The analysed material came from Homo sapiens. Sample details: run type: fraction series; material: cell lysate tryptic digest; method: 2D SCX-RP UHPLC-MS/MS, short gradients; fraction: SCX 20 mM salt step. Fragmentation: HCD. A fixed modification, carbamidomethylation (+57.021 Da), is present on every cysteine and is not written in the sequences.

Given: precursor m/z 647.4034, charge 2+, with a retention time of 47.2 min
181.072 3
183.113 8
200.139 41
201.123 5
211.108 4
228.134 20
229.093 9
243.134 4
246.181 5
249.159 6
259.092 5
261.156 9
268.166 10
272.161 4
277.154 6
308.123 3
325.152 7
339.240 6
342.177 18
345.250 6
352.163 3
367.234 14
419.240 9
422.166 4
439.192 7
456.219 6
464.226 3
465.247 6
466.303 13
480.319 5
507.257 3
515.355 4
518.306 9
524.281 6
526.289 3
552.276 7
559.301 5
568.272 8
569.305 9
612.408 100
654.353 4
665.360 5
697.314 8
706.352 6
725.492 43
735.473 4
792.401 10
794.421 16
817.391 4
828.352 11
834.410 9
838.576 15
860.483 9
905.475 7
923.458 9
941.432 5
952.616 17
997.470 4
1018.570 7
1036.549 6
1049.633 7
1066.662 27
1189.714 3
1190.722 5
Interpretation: NLNNLLPGLVVK
Confidence in the match: 99%
Theoretical neutral mass: 1292.7816 Da; Precursor mass error: +8.2 ppm; Intensity explained: 61%; Bonds covered: 8 of 11; Protein match: Protein RRP5 homolog (PDCD11, Q14690)
Matched peaks:
mz,ion
246.181,y2
345.250,y3
515.355,y5
612.408,y6
725.492,y7
838.576,y8
952.616,y9
1066.662,y10
228.134,b2
342.177,b3
456.219,b4
569.305,b5
1049.633,y10-17
211.108,b2-17
325.152,b3-17
439.192,b4-17
552.276,b5-17
665.360,b6-17
200.139,a2
229.093,internal NN
268.166,internal LPG
367.234,internal PGLV
466.303,internal PGLVV